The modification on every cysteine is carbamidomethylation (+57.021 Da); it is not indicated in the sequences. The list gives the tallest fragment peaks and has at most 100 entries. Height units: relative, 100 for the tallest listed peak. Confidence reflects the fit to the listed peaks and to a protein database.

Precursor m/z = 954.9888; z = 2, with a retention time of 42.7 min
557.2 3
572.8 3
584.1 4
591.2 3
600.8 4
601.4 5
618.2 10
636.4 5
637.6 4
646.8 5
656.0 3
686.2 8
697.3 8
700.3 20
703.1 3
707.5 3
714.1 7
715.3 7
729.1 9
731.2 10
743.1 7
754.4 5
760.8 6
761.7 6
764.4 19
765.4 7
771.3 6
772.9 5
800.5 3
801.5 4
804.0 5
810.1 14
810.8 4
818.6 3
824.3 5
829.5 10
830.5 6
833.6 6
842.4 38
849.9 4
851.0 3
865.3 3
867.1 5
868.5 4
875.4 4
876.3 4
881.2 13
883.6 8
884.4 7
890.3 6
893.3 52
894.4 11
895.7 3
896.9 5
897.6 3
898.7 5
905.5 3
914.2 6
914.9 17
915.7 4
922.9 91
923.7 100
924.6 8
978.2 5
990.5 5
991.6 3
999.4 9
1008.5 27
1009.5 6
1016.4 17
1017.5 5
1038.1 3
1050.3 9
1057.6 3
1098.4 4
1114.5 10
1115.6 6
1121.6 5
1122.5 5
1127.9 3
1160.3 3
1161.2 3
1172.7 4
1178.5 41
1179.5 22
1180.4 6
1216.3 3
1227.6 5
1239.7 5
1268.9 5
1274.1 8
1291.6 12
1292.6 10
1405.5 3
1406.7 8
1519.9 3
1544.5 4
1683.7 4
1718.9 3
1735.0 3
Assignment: IIYNNLGIDEGAWM(+15.99)KR, very strong
Modifications: oxidation on M14
Molecular formula: C85H133N23O25S
Intensity explained: 36%
Bond coverage: 9 of 15
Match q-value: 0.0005
Species: Mus musculus
Order not shown by the fragments: Y3-N4, G11-A12, W13-R16
Marked peaks:
* 618.2 = b5
* 636.4 = y4
* 731.2 = b6
* 764.4 = y6
* 765.4 = y6 13C
* 771.3 = b7-NH3
* 842.4 = y14(2+)
* 875.4 = y7-H2O
* 876.3 = y7-NH3
* 883.6 = b8-H2O
* 893.3 = y7
* 894.4 = y7 13C
* 999.4 = b9-NH3
* 1008.5 = y8
* 1009.5 = y8 13C
* 1016.4 = b9
* 1017.5 = b9 13C
* 1121.6 = y9
* 1178.5 = y10
* 1179.5 = y10 13C
* 1291.6 = y11
* 1292.6 = y11 13C
* 1405.5 = y12

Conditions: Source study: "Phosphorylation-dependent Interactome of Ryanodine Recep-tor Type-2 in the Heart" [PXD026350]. Material from Mus musculus was analysed. The sample: material: heart ventricle lysate. The peptides come from proteins digested with trypsin. Acquisition: CID on LTQ Orbitrap Discovery. Low-resolution MS/MS; allow 0.5 m/z on fragment masses.